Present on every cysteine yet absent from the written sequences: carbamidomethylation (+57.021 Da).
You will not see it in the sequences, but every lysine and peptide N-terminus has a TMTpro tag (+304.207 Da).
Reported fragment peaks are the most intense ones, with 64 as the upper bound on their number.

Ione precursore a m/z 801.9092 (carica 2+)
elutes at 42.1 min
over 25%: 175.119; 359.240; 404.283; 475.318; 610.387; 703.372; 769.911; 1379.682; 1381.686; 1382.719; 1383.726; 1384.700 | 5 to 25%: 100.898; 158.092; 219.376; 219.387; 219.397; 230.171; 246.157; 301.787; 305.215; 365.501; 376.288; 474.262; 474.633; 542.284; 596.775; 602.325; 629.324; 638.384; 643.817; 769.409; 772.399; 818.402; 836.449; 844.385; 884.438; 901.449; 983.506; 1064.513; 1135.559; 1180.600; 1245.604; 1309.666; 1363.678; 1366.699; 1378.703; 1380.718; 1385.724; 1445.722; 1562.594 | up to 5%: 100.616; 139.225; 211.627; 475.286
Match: VAYM[Oxidation]DTQDIAR, firm
PTMs: oxidation on M4 | Molecular formula: C62[13C]7H112N16[15N]2O23S | Precursor mass error: -0.3 ppm | Intensity explained: 48% | Cleavages seen: 10 of 10 | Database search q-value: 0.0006 | Stretches of unproven order: none
Peak assignments: {"175.12": "y1", "246.16": "y2", "359.24": "y3", "474.26": "y4", "602.33": "y5", "703.37": "y6", "818.40": "y7", "404.28": "b1", "475.32": "b2", "638.38": "b3", "158.09": "y1-NH3", "836.45": "b5-CH4SO", "376.29": "a1", "610.39": "a3", "769.91": "precursor-CH4SO^2", "305.22": "cleaved tag"}

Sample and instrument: The sample originates from Arabidopsis thaliana. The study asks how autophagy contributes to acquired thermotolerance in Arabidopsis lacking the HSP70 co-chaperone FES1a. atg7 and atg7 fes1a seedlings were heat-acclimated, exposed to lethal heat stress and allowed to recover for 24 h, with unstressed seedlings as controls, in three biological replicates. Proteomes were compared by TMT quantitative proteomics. Conditions of this sample: material: seedlings; medium: MS solid medium. The proteins underwent trypsin digestion. Fragmentation by HCD; spectra measured on Q Exactive HF.